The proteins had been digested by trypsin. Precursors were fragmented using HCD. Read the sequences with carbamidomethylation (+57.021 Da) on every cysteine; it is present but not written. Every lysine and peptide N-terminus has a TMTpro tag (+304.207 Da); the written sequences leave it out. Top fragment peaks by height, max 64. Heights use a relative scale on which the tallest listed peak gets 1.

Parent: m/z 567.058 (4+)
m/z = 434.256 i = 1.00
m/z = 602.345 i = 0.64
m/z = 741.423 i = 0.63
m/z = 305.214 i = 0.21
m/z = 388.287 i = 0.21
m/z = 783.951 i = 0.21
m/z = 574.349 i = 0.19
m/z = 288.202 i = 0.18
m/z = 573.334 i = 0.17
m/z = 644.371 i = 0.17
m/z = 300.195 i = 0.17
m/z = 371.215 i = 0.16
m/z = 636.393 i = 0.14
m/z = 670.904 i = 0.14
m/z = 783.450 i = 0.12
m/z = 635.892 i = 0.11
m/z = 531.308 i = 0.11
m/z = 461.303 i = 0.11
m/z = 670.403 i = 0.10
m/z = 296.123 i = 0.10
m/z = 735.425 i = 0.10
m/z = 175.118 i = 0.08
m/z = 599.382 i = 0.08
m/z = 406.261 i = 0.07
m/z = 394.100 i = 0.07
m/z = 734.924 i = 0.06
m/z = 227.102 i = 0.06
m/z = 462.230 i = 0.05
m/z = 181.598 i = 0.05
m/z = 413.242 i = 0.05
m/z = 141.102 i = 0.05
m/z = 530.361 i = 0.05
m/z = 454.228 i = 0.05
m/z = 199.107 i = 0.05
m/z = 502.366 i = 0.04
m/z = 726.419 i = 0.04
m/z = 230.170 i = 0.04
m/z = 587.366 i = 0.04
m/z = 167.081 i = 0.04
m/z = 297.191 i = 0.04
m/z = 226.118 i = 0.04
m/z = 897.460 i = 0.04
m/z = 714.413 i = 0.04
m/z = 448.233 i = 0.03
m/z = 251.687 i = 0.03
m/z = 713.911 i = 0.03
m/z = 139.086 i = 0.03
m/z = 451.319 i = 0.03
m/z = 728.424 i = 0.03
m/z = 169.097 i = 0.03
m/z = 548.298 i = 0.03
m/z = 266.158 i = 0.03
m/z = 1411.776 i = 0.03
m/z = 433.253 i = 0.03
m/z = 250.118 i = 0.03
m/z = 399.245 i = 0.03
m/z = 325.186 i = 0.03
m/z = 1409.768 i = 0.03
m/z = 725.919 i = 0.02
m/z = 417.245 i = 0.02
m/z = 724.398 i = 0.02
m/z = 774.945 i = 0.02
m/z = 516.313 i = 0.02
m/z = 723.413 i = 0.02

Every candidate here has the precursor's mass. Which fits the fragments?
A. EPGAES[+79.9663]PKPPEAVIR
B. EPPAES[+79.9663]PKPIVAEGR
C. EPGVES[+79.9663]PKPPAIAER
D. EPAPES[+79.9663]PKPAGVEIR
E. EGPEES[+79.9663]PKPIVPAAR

Answer: D

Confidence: secure, 99%
Fragment matches:
  141.10 internal PA-28
  169.10 internal PA
  175.12 y1
  199.11 internal PE-28
  226.12 internal PAG
  227.10 internal PE
  288.20 y2
  305.21 intact tag
  325.19 internal PAGV
  371.22 y7^2+
  394.10 internal PES[+79.9663]
  406.26 a1
  417.25 y3
  434.26 b1
  454.23 internal PAGVE
  502.37 internal PK-28
  516.31 y4
  530.36 internal PK
  531.31 b2
  573.33 y5
  574.35 a3
  587.37 y8^2+
  602.35 b3
  635.89 y9^2+
  636.39 y9^2+ isotope
  644.37 y6
  670.40 y10-98^2+
  670.90 y10-98^2+ isotope
  713.91 b8-98^2+
  714.41 b8-98^2+ isotope
  723.41 y7-18
  724.40 y7-17
  734.92 y11-98^2+
  735.43 y11-98^2+ isotope
  741.42 y7
  783.45 y12-98^2+
  783.95 y12-98^2+ isotope
  897.46 b6-98